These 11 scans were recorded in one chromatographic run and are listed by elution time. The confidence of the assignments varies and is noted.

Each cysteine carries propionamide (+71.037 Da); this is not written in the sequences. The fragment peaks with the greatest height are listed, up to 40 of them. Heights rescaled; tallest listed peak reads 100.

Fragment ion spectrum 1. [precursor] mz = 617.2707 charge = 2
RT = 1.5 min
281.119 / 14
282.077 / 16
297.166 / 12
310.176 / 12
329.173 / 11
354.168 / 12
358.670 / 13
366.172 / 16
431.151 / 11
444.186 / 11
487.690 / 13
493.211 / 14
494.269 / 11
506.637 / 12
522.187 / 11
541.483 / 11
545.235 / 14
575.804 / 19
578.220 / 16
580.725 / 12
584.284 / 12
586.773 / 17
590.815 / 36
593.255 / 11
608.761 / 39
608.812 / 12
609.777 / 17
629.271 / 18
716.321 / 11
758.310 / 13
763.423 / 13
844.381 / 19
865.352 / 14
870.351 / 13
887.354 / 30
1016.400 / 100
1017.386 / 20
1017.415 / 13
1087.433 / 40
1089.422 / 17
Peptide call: RPDMEEEEAK [strong, 90%]
Monoisotopic mass: 1232.5343 Da | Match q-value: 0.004 | Source protein: Proteasome subunit beta type-7 (PSMB7, Q99436) | Organism: Homo sapiens | Peptide ends: one end was not made by the enzyme
Peak identities:
281.119 / 14 ?
282.077 / 16 ?
297.166 / 12 ?
310.176 / 12 ?
329.173 / 11 ?
354.168 / 12 ?
358.670 / 13 ?
366.172 / 16 ?
431.151 / 11 ?
444.186 / 11 b7²⁺
487.690 / 13 ?
493.211 / 14 ?
494.269 / 11 ?
506.637 / 12 ?
522.187 / 11 ?
541.483 / 11 ?
545.235 / 14 ?
575.804 / 19 ?
578.220 / 16 ?
580.725 / 12 ?
584.284 / 12 ?
586.773 / 17 ?
590.815 / 36 ?
593.255 / 11 ?
608.761 / 39 precursor-NH3²⁺
608.812 / 12 ?
609.777 / 17 ?
629.271 / 18 b5
716.321 / 11 ?
758.310 / 13 b6
763.423 / 13 ?
844.381 / 19 ?
865.352 / 14 y7
870.351 / 13 ?
887.354 / 30 b7
1016.400 / 100 b8
1017.386 / 20 ?
1017.415 / 13 ?
1087.433 / 40 b9
1089.422 / 17 ?

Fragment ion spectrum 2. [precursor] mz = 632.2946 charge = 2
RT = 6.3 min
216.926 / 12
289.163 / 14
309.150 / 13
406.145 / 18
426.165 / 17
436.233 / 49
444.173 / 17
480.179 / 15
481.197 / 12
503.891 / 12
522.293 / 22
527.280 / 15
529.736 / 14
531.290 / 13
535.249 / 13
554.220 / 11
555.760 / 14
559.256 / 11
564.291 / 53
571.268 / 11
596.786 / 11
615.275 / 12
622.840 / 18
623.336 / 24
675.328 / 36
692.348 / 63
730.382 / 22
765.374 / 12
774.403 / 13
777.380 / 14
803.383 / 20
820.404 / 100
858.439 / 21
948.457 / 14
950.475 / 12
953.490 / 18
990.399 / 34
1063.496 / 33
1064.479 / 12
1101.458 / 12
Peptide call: EAN[Deamidated]QQQQFNR [strong, 95%]
Monoisotopic mass: 1262.5640 Da | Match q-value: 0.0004 | Source protein: Spectrin alpha chain, non-erythrocytic 1 (SPTAN1, Q13813) | Organism: Homo sapiens
Peak identities:
216.926 / 12 ?
289.163 / 14 y2
309.150 / 13 ?
406.145 / 18 ?
426.165 / 17 b4-H2O
436.233 / 49 y3
444.173 / 17 b4
480.179 / 15 ?
481.197 / 12 ?
503.891 / 12 ?
522.293 / 22 ?
527.280 / 15 ?
529.736 / 14 ?
531.290 / 13 ?
535.249 / 13 ?
554.220 / 11 b5-H2O
555.760 / 14 ?
559.256 / 11 y9-NH3²⁺
564.291 / 53 y4
571.268 / 11 ?
596.786 / 11 ?
615.275 / 12 ?
622.840 / 18 ?
623.336 / 24 ?
675.328 / 36 y5-NH3
692.348 / 63 y5
730.382 / 22 ?
765.374 / 12 ?
774.403 / 13 ?
777.380 / 14 ?
803.383 / 20 y6-NH3
820.404 / 100 y6
858.439 / 21 ?
948.457 / 14 y7
950.475 / 12 ?
953.490 / 18 ?
990.399 / 34 ?
1063.496 / 33 y8
1064.479 / 12 ?
1101.458 / 12 ?

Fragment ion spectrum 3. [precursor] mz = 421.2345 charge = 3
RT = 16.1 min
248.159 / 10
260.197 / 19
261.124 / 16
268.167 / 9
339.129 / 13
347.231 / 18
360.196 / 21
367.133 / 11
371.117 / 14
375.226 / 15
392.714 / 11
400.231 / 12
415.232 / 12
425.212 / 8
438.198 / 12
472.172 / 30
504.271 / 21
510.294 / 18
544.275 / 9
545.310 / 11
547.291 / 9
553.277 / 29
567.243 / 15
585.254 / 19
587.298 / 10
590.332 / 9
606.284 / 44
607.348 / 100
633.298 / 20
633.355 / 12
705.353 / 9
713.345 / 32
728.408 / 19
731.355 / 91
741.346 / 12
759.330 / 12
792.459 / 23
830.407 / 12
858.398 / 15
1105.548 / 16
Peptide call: ALS[Dehydrated]SEGKPYVTK [very weak, 15%]; or ALSS[Dehydrated]EGKPYVTK [very weak, 15%]; or ALSSE[Dehydrated]GKPYVTK [very weak, 10%]
Same sequence; the site is what is uncertain.
Peak identities for the leading candidate:
248.159 / 10 y2
260.197 / 19 ?
261.124 / 16 ?
268.167 / 9 ?
339.129 / 13 ?
347.231 / 18 y3
360.196 / 21 ?
367.133 / 11 ?
371.117 / 14 ?
375.226 / 15 ?
392.714 / 11 ?
400.231 / 12 ?
415.232 / 12 precursor-H2O³⁺
425.212 / 8 ?
438.198 / 12 ?
472.172 / 30 ?
504.271 / 21 ?
510.294 / 18 y4
544.275 / 9 ?
545.310 / 11 ?
547.291 / 9 ?
553.277 / 29 ?
567.243 / 15 ?
585.254 / 19 ?
587.298 / 10 ?
590.332 / 9 ?
606.284 / 44 ?
607.348 / 100 y5
633.298 / 20 ?
633.355 / 12 ?
705.353 / 9 ?
713.345 / 32 ?
728.408 / 19 ?
731.355 / 91 ?
741.346 / 12 ?
759.330 / 12 ?
792.459 / 23 y7
830.407 / 12 ?
858.398 / 15 ?
1105.548 / 16 ?

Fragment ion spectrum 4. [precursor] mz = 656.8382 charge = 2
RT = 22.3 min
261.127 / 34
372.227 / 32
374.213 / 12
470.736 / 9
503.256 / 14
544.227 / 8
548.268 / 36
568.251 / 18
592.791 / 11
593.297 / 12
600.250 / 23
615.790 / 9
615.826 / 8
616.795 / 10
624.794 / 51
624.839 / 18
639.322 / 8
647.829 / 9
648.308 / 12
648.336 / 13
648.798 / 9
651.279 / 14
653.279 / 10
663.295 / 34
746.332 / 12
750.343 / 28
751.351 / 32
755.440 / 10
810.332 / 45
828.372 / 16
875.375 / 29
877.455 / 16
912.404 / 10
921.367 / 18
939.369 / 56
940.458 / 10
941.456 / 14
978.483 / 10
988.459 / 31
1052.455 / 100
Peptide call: HSSM[Oxidation]VGVNLPQK [weak, 40%]
Peak identities:
261.127 / 34 ?
372.227 / 32 y3
374.213 / 12 ?
470.736 / 9 ?
503.256 / 14 ?
544.227 / 8 ?
548.268 / 36 ?
568.251 / 18 ?
592.791 / 11 ?
593.297 / 12 ?
600.250 / 23 ?
615.790 / 9 ?
615.826 / 8 ?
616.795 / 10 ?
624.794 / 51 ?
624.839 / 18 precursor-CH4SO²⁺
639.322 / 8 ?
647.829 / 9 precursor-H2O²⁺
648.308 / 12 ?
648.336 / 13 precursor-NH3²⁺
648.798 / 9 ?
651.279 / 14 ?
653.279 / 10 ?
663.295 / 34 ?
746.332 / 12 ?
750.343 / 28 ?
751.351 / 32 ?
755.440 / 10 y7
810.332 / 45 ?
828.372 / 16 b8
875.375 / 29 ?
877.455 / 16 b9-CH4SO
912.404 / 10 ?
921.367 / 18 ?
939.369 / 56 ?
940.458 / 10 ?
941.456 / 14 b9
978.483 / 10 ?
988.459 / 31 ?
1052.455 / 100 ?

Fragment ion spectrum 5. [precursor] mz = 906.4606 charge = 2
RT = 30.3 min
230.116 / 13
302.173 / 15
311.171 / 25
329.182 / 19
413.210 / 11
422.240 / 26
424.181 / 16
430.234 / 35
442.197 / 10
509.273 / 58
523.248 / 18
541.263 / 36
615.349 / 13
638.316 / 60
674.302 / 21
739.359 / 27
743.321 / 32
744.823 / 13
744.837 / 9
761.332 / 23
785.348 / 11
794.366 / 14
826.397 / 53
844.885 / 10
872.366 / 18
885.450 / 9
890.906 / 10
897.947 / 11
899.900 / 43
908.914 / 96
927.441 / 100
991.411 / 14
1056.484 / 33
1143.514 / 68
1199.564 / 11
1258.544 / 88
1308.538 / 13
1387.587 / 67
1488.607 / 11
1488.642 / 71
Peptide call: none found

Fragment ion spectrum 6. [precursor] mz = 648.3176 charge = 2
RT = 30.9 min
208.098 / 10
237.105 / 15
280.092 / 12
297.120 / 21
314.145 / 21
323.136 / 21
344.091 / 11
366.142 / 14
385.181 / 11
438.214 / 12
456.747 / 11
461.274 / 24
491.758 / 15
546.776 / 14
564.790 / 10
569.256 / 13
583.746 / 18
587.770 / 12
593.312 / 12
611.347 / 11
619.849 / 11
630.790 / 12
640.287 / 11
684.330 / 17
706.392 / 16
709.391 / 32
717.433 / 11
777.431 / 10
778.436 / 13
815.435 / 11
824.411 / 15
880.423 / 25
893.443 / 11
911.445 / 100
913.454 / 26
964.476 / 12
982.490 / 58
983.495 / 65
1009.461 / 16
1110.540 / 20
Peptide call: ANQASDTFSGIGK [very strong, 99%]
Monoisotopic mass: 1294.6153 Da | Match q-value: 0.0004 | Source protein: Adipogenesis regulatory factor (ADIRF, Q15847) | Organism: Homo sapiens | Peptide ends: one end was not made by the enzyme
Peak identities:
208.098 / 10 ?
237.105 / 15 ?
280.092 / 12 ?
297.120 / 21 b3-NH3
314.145 / 21 b3
323.136 / 21 ?
344.091 / 11 ?
366.142 / 14 ?
385.181 / 11 b4
438.214 / 12 ?
456.747 / 11 ?
461.274 / 24 y5
491.758 / 15 ?
546.776 / 14 y11-H2O²⁺
564.790 / 10 ?
569.256 / 13 ?
583.746 / 18 ?
587.770 / 12 ?
593.312 / 12 ?
611.347 / 11 ?
619.849 / 11 ?
630.790 / 12 ?
640.287 / 11 ?
684.330 / 17 ?
706.392 / 16 ?
709.391 / 32 y7
717.433 / 11 ?
777.431 / 10 ?
778.436 / 13 ?
815.435 / 11 ?
824.411 / 15 y8
880.423 / 25 ?
893.443 / 11 y9-H2O
911.445 / 100 y9
913.454 / 26 ?
964.476 / 12 y10-H2O
982.490 / 58 y10
983.495 / 65 y10 isotope
1009.461 / 16 ?
1110.540 / 20 y11

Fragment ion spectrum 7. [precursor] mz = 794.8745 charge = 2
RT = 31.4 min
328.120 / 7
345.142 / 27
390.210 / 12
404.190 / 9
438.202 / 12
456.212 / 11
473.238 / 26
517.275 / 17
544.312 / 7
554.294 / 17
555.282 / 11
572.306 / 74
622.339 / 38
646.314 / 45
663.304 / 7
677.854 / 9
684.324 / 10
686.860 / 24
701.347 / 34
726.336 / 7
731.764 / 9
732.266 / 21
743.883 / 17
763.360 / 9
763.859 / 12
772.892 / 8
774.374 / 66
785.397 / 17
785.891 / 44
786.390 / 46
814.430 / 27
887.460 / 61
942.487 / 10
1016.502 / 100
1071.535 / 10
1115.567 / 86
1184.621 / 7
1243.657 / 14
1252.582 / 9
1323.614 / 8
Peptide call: HQAFEAELSAN[Deamidated]QSR [moderate, 65%]
Peak identities:
328.120 / 7 ?
345.142 / 27 ?
390.210 / 12 y3
404.190 / 9 ?
438.202 / 12 ?
456.212 / 11 ?
473.238 / 26 ?
517.275 / 17 ?
544.312 / 7 ?
554.294 / 17 ?
555.282 / 11 ?
572.306 / 74 ?
622.339 / 38 ?
646.314 / 45 ?
663.304 / 7 y6
677.854 / 9 ?
684.324 / 10 ?
686.860 / 24 ?
701.347 / 34 ?
726.336 / 7 y13²⁺
731.764 / 9 ?
732.266 / 21 ?
743.883 / 17 ?
763.360 / 9 ?
763.859 / 12 ?
772.892 / 8 ?
774.374 / 66 ?
785.397 / 17 ?
785.891 / 44 ?
786.390 / 46 ?
814.430 / 27 ?
887.460 / 61 ?
942.487 / 10 ?
1016.502 / 100 ?
1071.535 / 10 ?
1115.567 / 86 ?
1184.621 / 7 ?
1243.657 / 14 ?
1252.582 / 9 y11
1323.614 / 8 y12

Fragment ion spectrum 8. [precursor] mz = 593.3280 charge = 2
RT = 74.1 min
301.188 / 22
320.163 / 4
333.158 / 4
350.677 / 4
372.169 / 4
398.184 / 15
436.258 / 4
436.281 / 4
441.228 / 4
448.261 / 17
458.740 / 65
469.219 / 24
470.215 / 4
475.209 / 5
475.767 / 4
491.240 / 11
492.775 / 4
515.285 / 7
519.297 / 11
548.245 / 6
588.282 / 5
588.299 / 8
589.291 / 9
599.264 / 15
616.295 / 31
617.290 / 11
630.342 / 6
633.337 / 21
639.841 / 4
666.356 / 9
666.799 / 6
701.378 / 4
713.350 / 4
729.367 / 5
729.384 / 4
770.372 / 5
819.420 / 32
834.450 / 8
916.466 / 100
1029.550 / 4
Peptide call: GVLPWNAFPGK [very strong, 99%]
Monoisotopic mass: 1184.6342 Da | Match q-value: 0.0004 | Source protein: Myelin proteolipid protein (PLP1, P60201) | Organism: Homo sapiens | Peptide ends: one end was not made by the enzyme
Peak identities:
301.188 / 22 y3
320.163 / 4 ?
333.158 / 4 int(NAF)
350.677 / 4 ?
372.169 / 4 int(WNA)
398.184 / 15 int(PWN)
436.258 / 4 ?
436.281 / 4 ?
441.228 / 4 ?
448.261 / 17 y4
458.740 / 65 y8²⁺
469.219 / 24 int(PWNA)
470.215 / 4 ?
475.209 / 5 ?
475.767 / 4 ?
491.240 / 11 ?
492.775 / 4 ?
515.285 / 7 y9²⁺
519.297 / 11 y5
548.245 / 6 ?
588.282 / 5 ?
588.299 / 8 ?
589.291 / 9 ?
599.264 / 15 ?
616.295 / 31 int(PWNAF)
617.290 / 11 ?
630.342 / 6 ?
633.337 / 21 y6
639.841 / 4 ?
666.356 / 9 ?
666.799 / 6 ?
701.378 / 4 ?
713.350 / 4 int(PWNAFP)
729.367 / 5 ?
729.384 / 4 ?
770.372 / 5 ?
819.420 / 32 y7
834.450 / 8 ?
916.466 / 100 y8
1029.550 / 4 y9

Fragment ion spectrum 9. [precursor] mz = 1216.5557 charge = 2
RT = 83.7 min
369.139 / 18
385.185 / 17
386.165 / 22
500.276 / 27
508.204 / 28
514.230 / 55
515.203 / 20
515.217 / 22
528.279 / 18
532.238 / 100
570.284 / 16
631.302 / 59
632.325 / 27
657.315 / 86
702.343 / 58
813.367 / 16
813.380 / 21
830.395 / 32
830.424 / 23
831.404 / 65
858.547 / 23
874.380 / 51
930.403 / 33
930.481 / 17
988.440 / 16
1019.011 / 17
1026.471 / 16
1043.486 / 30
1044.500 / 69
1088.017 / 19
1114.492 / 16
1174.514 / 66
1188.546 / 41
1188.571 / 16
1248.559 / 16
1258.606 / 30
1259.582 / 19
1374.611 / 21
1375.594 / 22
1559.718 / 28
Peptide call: VAEDLESEGLMAEEVQAVQQQE [strong, 90%]
Monoisotopic mass: 2431.1061 Da | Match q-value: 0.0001 | Source protein: Spectrin alpha chain, non-erythrocytic 1 (SPTAN1, Q13813) | Organism: Homo sapiens | Peptide ends: one end was not made by the enzyme
Peak identities:
369.139 / 18 ?
385.185 / 17 int(QQQ)
386.165 / 22 y3-H2O
500.276 / 27 ?
508.204 / 28 ?
514.230 / 55 y4-H2O
515.203 / 20 y4-NH3
515.217 / 22 ?
528.279 / 18 ?
532.238 / 100 y4
570.284 / 16 ?
631.302 / 59 y5
632.325 / 27 ?
657.315 / 86 b6
702.343 / 58 y6
813.367 / 16 ?
813.380 / 21 y7-NH3
830.395 / 32 y7
830.424 / 23 ?
831.404 / 65 ?
858.547 / 23 ?
874.380 / 51 ?
930.403 / 33 b9
930.481 / 17 ?
988.440 / 16 ?
1019.011 / 17 ?
1026.471 / 16 ?
1043.486 / 30 b10
1044.500 / 69 ?
1088.017 / 19 ?
1114.492 / 16 ?
1174.514 / 66 b11
1188.546 / 41 ?
1188.571 / 16 ?
1248.559 / 16 ?
1258.606 / 30 y11
1259.582 / 19 ?
1374.611 / 21 b13
1375.594 / 22 ?
1559.718 / 28 y14

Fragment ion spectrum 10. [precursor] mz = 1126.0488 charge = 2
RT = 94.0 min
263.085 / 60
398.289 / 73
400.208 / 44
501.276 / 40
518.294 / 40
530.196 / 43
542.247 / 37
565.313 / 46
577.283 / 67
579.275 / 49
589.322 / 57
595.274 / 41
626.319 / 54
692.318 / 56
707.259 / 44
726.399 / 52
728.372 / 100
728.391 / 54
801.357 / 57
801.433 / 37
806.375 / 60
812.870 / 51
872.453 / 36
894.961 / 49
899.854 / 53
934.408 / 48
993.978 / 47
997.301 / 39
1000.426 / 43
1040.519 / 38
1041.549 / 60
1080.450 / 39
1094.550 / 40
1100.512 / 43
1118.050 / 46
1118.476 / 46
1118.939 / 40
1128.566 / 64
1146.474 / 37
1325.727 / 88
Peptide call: AACFLDSM[Oxidation]ATLGLAAYGYGIR [weak, 55%]
Peak identities:
263.085 / 60 ?
398.289 / 73 ?
400.208 / 44 ?
501.276 / 40 ?
518.294 / 40 ?
530.196 / 43 ?
542.247 / 37 ?
565.313 / 46 y5
577.283 / 67 b5
579.275 / 49 ?
589.322 / 57 ?
595.274 / 41 ?
626.319 / 54 ?
692.318 / 56 b6
707.259 / 44 ?
726.399 / 52 ?
728.372 / 100 y6
728.391 / 54 ?
801.357 / 57 ?
801.433 / 37 ?
806.375 / 60 ?
812.870 / 51 ?
872.453 / 36 ?
894.961 / 49 ?
899.854 / 53 ?
934.408 / 48 ?
993.978 / 47 ?
997.301 / 39 ?
1000.426 / 43 ?
1040.519 / 38 ?
1041.549 / 60 ?
1080.450 / 39 b10-H2O
1094.550 / 40 ?
1100.512 / 43 ?
1118.050 / 46 ?
1118.476 / 46 ?
1118.939 / 40 ?
1128.566 / 64 ?
1146.474 / 37 ?
1325.727 / 88 y13

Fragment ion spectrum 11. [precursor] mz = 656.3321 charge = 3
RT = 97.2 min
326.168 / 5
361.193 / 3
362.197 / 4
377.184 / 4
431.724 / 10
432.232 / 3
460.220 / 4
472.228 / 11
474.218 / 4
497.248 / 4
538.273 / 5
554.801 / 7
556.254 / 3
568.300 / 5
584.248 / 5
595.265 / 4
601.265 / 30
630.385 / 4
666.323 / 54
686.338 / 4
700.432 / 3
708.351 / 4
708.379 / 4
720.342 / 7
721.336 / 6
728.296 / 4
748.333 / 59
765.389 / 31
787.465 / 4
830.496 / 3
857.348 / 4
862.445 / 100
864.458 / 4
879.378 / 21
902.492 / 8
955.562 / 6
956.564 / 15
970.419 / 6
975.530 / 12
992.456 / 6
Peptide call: [Formyl]-LAMQEFMILPVGAESFR [strong, 90%]
Monoisotopic mass: 1965.9692 Da | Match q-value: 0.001 | Source protein: Gamma-enolase (ENO2, P09104) | Organism: Homo sapiens
Peak identities:
326.168 / 5 ?
361.193 / 3 ?
362.197 / 4 ?
377.184 / 4 ?
431.724 / 10 y8²⁺
432.232 / 3 ?
460.220 / 4 ?
472.228 / 11 b4
474.218 / 4 ?
497.248 / 4 ?
538.273 / 5 ?
554.801 / 7 ?
556.254 / 3 ?
568.300 / 5 ?
584.248 / 5 b5-NH3
595.265 / 4 ?
601.265 / 30 b5
630.385 / 4 ?
666.323 / 54 y6
686.338 / 4 ?
700.432 / 3 ?
708.351 / 4 ?
708.379 / 4 ?
720.342 / 7 a6
721.336 / 6 ?
728.296 / 4 ?
748.333 / 59 b6
765.389 / 31 y7
787.465 / 4 ?
830.496 / 3 ?
857.348 / 4 ?
862.445 / 100 y8
864.458 / 4 ?
879.378 / 21 b7
902.492 / 8 ?
955.562 / 6 ?
956.564 / 15 ?
970.419 / 6 ?
975.530 / 12 y9
992.456 / 6 b8

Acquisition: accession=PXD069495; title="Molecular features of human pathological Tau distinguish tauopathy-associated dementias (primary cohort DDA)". Source species: Homo sapiens. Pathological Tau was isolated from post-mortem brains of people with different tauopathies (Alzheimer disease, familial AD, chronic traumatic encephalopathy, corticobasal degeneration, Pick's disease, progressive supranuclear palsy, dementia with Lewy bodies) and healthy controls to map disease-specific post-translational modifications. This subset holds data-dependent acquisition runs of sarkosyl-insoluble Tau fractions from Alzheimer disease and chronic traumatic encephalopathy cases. The sample: material: cerebral cortex; clinical group: Alzheimer disease; extract: sarkosyl-insoluble fraction. The digesting enzyme was trypsin. Instrument: timsTOF Pro.